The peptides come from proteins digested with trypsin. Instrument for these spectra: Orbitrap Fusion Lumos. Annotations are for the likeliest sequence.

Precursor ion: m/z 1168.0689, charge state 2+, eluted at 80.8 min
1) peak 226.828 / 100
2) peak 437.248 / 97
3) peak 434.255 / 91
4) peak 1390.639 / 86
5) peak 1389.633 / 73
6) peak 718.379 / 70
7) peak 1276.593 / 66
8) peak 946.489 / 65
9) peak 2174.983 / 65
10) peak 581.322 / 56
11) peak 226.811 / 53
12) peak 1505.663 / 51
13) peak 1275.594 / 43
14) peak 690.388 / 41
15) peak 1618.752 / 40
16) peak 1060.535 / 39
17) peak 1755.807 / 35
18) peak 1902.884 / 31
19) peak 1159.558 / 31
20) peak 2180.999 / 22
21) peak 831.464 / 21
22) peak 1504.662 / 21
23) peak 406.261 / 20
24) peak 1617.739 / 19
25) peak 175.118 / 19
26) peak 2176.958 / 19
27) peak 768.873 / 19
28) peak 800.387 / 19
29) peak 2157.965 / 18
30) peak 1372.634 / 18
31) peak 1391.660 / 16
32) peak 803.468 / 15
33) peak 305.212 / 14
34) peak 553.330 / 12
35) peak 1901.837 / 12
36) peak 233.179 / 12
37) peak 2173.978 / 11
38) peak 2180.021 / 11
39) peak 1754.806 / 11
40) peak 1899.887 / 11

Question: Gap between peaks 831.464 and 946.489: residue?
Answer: The peaks are 115.025 apart, matching aspartate (D) with residue mass 115.027.

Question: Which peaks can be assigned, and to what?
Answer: y1 175.12; y3 437.25; y6 800.39; y10 1275.59; y11 1389.63; y12 1504.66; y13 1617.74; y14 1754.81; b1 434.26; b2 581.32; b3 718.38; b4 831.46; b5 946.49; b6 1060.54; a1 406.26; a2 553.33; a3 690.39; a4 803.47; precursor-NH3²⁺ 1159.56; whole tag 305.21; y10 13C 1276.59; y11 13C 1390.64

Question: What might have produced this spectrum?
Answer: (+304.21)-EFHLDNPSQYFTDYVR, probability 0.99

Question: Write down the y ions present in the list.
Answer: y1, y3, y6, y10, y11, y12, y13 and y14.

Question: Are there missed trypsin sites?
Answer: The peptide contains none.

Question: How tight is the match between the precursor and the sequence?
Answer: The error is -0.4 ppm relative to the theoretical m/z of 1168.0694.

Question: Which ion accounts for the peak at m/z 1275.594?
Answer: m/z 1275.594 is y10: the last 10 residues (PSQYFTDYVR), charge 1+.